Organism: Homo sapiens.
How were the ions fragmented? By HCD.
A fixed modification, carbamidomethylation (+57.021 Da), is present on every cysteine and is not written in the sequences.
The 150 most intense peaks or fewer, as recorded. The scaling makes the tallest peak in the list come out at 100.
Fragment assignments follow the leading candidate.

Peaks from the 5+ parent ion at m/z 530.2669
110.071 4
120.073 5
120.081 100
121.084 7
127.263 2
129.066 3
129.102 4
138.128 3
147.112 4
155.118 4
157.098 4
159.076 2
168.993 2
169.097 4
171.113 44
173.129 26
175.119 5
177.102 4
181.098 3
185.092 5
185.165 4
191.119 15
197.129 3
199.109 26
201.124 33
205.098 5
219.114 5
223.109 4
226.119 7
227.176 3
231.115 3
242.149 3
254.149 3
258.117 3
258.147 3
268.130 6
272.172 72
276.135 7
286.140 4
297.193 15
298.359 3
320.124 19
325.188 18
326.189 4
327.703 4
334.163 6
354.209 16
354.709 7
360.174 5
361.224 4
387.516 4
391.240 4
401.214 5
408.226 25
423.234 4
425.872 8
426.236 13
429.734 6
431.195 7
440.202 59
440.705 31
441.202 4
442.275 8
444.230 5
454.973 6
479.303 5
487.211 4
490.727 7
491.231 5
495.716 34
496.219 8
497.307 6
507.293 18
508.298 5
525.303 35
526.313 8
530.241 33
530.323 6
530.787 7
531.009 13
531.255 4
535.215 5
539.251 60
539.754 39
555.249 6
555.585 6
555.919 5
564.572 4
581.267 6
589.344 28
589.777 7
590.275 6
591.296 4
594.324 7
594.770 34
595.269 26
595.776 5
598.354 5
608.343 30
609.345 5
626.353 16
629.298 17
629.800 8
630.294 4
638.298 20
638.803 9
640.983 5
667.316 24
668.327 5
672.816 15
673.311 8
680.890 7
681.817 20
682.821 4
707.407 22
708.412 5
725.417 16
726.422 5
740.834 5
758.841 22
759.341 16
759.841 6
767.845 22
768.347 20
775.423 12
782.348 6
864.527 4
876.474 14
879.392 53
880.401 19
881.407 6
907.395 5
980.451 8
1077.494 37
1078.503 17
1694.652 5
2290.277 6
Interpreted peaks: 110.071 -> immonium H, 120.081 -> immonium F, 121.084 -> immonium F isotope, 129.066 -> internal-AG, 129.102 -> internal-GV-CO, 157.098 -> internal-GV, 169.097 -> internal-PA, 171.113 -> internal-LG, 173.129 -> a2, 175.119 -> y1, 177.102 -> internal-FG-CO, 181.098 -> internal-PT-H2O, 185.092 -> internal-SP, 191.119 -> internal-AF-CO, 199.109 -> internal-PT, 201.124 -> b2, 205.098 -> internal-FG, 219.114 -> internal-AF, 223.109 -> y5+++, 226.119 -> internal-PAG, 242.149 -> internal-LGA, 258.147 -> internal-GVT, 268.130 -> internal-SPT-H2O, 272.172 -> y2, 276.135 -> internal-GAF, 286.140 -> internal-SPT, 320.124 -> internal-FGD, 325.188 -> internal-PAGV, 326.189 -> internal-PAGV isotope, 334.163 -> y5++, 401.214 -> y3, 408.226 -> b5-H2O, 425.872 -> y11+++, 426.236 -> b5, 431.195 -> y7-H2O++, 440.202 -> y7++, 440.705 -> y7++ isotope, 490.727 -> y8++, 491.231 -> y8++ isotope, 497.307 -> a6, 507.293 -> b6-H2O, 508.298 -> b6-H2O isotope, 525.303 -> b6, 539.251 -> y9++, 539.754 -> y9++ isotope, 581.267 -> y10-NH3++, 589.777 -> y10++, 590.275 -> y10++ isotope, 598.354 -> a7, 608.343 -> b7-H2O, 609.345 -> b7-H2O isotope, 626.353 -> b7, 629.298 -> y11-H2O++, 629.800 -> y11-H2O++ isotope, 638.298 -> y11++, 638.803 -> y11++ isotope, 667.316 -> y5, 672.816 -> y12-H2O++, 681.817 -> y12++, 707.407 -> b8-H2O, 708.412 -> b8-H2O isotope, 725.417 -> b8, 726.422 -> b8 isotope, 758.841 -> y14-H2O++, 759.341 -> y14-H2O++ isotope, 759.841 -> y14-H2O++ 2nd isotope, 767.845 -> y14++, 768.347 -> y14++ isotope, 782.348 -> y6, 879.392 -> y7, 880.401 -> y7 isotope, 881.407 -> y7 2nd isotope, 980.451 -> y8, 1077.494 -> y9, 1078.503 -> y9 isotope
Candidate sequences:
- LSPAGVTVLGAFGDSPTPTPDHEEPR (prob. 99%)
Modified residues: none
Monoisotopic mass: 2646.2926 Da
Explained intensity: 73%
Backbone bonds with an ion: 17 of 25
Organism: Homo sapiens
Measured neutral mass: 2646.298 Da
Order not fixed by the main ion series: L1-S2, P3-G5, L9-F12, G13-D14, H22-E23